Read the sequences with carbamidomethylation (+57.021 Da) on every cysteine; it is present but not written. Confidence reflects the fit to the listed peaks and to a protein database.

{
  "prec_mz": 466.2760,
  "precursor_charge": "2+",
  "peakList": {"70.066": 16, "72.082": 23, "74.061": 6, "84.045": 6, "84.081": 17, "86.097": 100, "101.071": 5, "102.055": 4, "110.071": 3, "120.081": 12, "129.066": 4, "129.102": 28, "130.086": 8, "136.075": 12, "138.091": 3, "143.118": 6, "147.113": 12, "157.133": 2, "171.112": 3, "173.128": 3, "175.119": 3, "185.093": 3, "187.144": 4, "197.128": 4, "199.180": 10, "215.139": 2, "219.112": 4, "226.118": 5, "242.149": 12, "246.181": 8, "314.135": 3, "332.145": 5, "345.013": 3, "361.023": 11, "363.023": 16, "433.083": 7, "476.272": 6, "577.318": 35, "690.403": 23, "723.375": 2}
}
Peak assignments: 72.082 -> V immonium, 74.061 -> T immonium, 84.045 -> E-18 immonium, 84.081 -> K-17 immonium, 86.097 -> L/I immonium, 101.071 -> a2, 102.055 -> E immonium, 129.066 -> b2, 129.102 -> y1-18, 130.086 -> y1-17, 143.118 -> GL-28 internal, 147.113 -> y1, 171.112 -> GL internal, 187.144 -> IT-28 internal, 197.128 -> IT-18 internal, 215.139 -> IT internal, 242.149 -> b3, 246.181 -> y2, 314.135 -> TTE-18 internal, 332.145 -> TTE internal, 476.272 -> y4, 577.318 -> y5, 690.403 -> y6
Leading candidate: AGLITTEVK
Certainty: secure, 99%
Modifications: none
Error: -1.2 ppm
Matched intensity: 74%
Backbone bonds with an ion: 6 of 8
Protein match: Aspartyl protease (Fjoh_4024, A5FCP0)
Protein positions: 159-167
Protein's organism: Flavobacterium johnsoniae
Stretches of unproven order: A1-G2, T6-E7

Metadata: The sample originates from Flavobacterium johnsoniae. The sample: strain: CJ1827 (streptomycin-resistant derivative of ATCC 17061); material: cell lysate; medium: Casitone Yeast Extract (CYE); extract: anti-GFP co-immunoprecipitation after DSSO cross-linking. Peptides were generated by digestion with trypsin. MS/MS acquired on Q Exactive Plus. Processing: isotope clusters collapsed and converted to charge 1; other peaks left as measured.